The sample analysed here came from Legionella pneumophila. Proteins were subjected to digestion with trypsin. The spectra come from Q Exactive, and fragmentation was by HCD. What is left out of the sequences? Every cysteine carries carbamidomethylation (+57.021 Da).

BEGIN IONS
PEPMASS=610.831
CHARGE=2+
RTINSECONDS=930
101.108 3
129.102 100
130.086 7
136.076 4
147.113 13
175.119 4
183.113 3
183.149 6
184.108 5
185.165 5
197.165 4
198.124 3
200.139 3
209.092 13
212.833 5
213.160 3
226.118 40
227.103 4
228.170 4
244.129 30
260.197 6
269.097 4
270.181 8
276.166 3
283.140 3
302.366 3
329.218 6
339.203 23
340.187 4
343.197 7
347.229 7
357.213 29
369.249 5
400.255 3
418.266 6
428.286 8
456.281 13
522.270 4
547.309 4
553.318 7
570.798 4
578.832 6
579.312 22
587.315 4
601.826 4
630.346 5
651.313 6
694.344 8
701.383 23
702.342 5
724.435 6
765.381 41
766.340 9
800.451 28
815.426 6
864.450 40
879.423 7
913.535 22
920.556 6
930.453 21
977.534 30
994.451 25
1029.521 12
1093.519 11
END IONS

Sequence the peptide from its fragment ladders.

A precursor at m/z 610.831 with charge 2+ means a neutral mass of 1219.647 Da.

y ions in order from the C-terminus, measured from water plus a proton (19.018):
y1 147.113: +128.095 = K
y2 260.197: +113.084 = L/I
y3 347.229: +87.032 = S
y4 418.266: +71.037 = A
y5 547.309: +129.043 = E
y6 694.344: +147.035 = M(+15.99)
y7 765.381: +71.037 = A
y8 864.450: +99.069 = V
y9 977.534: +113.084 = L/I
The gap from the last y ion to the whole peptide (MH+) is 243.12, which corresponds to a mass that would fit D + K, or G + W, or R + S

For the b series, read from the N-terminus and start from a proton (1.007):
b2 244.129: +243.122 = a mass that would fit D + K, or R + S
b3 357.213: +113.084 = L/I
b4 456.281: +99.068 = V

Sequence with mass gaps: [243.122]LVAM[Oxidation]EASLK. L stands for leucine or isoleucine, which have the same mass.

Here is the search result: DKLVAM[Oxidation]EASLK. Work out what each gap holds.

- DK: calculated 243.122, observed 243.122
Total: 1219.648 Da calculated, 1219.647 Da from the precursor.

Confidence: confident
Peak identities: 101.108: imm(K), 129.102: y1-H2O, 130.086: y1-NH3, 147.113: y1, 185.165: int. LV-CO, 213.160: int. LV, 226.118: b2-H2O, 227.103: b2-NH3, 244.129: b2, 260.197: y2, 329.218: a3, 339.203: b3-H2O, 340.187: b3-NH3, 347.229: y3, 357.213: b3, 400.255: y4-H2O, 418.266: y4, 428.286: a4, 456.281: b4, 547.309: y5, 553.318: y10 2+, 578.832: precursor-CH4SO 2+, 601.826: precursor-H2O 2+, 630.346: y6-CH4SO, 694.344: y6, 701.383: y7-CH4SO, 765.381: y7, 800.451: y8-CH4SO, 864.450: y8, 913.535: y9-CH4SO, 977.534: y9